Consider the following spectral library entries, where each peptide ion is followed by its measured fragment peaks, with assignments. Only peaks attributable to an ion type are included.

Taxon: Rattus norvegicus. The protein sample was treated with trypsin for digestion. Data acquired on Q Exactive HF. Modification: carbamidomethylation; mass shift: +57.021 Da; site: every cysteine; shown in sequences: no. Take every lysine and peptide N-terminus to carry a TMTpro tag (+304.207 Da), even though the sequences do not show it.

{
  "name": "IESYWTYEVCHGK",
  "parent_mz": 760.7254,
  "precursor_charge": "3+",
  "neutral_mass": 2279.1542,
  "mz_array": [110.071,136.076,159.092,237.123,265.118,270.101,293.113,298.097,305.214,390.303,394.160,418.298,451.320,508.341,547.341,616.363,634.373,645.400,769.441,779.427,787.426,788.405,797.437,805.431,904.499,983.515,1015.532,1033.543,1056.569,1066.554,1084.564,1196.606,1219.634,1229.614,1247.629,1297.651,1348.673,1376.670,1475.742,1483.733,1635.761,2280.174],
  "intensity_array": [616,702,471,70,83,30,97,80,214,85,65,208,461,999,171,62,327,798,151,169,35,95,876,682,306,461,38,148,31,451,558,200,31,166,100,133,39,263,84,86,34,539],
  "assignment": ["imm H","imm Y","imm W","TY-CO internal","TY internal","CH-CO internal","YE internal","CH internal","intact tag","a1","TYE internal","b1","y1","y2","b2","b3-H2O","b3","y3","a4","b4-H2O","y4-H2O","y4-NH3","b4","y4","y5","b5","y6-H2O","y6","a6","b6-H2O","b6","y7","a7","b7-H2O","b7","y8","a8","b8","b9","y9","b10","p"]
}
Reliability: 0.99

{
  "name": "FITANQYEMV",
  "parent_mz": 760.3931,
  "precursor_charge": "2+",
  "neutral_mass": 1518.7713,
  "mz_array": [118.086,136.076,145.097,173.092,186.087,243.109,249.127,265.118,275.103,287.135,293.113,305.214,314.146,403.161,406.172,421.171,424.288,452.282,535.214,537.372,565.366,638.419,648.404,666.414,709.456,719.441,737.451,823.498,833.484,851.493,951.557,961.541,962.526,979.552,1114.622,1125.589,1142.615,1243.663,1254.633,1271.658],
  "intensity_array": [107,672,22,48,121,158,207,72,38,61,157,39,36,32,25,36,66,410,12,59,722,27,434,918,59,403,831,76,16,752,98,20,148,999,30,93,173,12,22,67],
  "assignment": ["y1","imm Y","TA-CO internal","TA internal","AN internal","NQ internal","y2","YE-CO internal","YE-H2O internal","TAN internal","YE internal","intact tag","ANQ internal","QYE-H2O internal","NQY internal","QYE internal","a1","b1","NQYE internal","a2","b2","a3","b3-H2O","b3","a4","b4-H2O","b4","a5","b5-H2O","b5","a6","b6-H2O","b6-NH3","b6","a7","b7-NH3","b7","a8","b8-NH3","b8"]
}
Reliability: 0.99